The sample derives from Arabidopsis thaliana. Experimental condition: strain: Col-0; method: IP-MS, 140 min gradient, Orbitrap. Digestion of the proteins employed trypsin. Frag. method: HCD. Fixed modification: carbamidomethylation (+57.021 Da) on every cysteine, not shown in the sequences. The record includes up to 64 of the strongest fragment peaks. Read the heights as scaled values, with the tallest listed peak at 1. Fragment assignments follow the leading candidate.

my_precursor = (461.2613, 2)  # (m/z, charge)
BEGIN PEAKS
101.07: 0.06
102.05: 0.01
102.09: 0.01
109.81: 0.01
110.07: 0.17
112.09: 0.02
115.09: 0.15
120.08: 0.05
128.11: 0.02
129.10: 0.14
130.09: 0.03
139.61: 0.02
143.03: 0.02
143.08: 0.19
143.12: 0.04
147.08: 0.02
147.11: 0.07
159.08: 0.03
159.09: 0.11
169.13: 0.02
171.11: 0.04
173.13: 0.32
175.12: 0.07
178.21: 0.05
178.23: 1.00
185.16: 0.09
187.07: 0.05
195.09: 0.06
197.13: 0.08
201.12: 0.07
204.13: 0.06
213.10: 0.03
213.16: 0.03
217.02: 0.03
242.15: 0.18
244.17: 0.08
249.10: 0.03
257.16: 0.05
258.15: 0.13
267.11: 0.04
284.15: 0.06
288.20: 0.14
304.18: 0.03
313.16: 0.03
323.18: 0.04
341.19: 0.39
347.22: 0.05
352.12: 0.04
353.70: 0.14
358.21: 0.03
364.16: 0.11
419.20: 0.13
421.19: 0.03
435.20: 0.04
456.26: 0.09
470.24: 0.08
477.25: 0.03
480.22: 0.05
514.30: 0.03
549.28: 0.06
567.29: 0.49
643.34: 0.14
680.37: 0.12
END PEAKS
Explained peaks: 102.05 = imm. E, 110.07 = imm. H, 115.09 = a2, 129.10 = y1-H2O, 130.09 = y1-NH3, 143.08 = b2, 147.11 = y1, 204.13 = y2, 242.15 = b3, 284.15 = y5++, 323.18 = y3-H2O, 341.19 = y3, 364.16 = internal PEH, 470.24 = y4, 477.25 = internal LPEH, 549.28 = y5-H2O, 567.29 = y5, 680.37 = y6
Candidates:
1) AAVLPEHGK (confidence 0.99)
Formula: C41H68N12O12
Theoretical neutral mass: 920.5080 Da
Error: +0.1 ppm
Explained intensity: 40%
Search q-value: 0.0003
Residues whose order the peaks leave open: none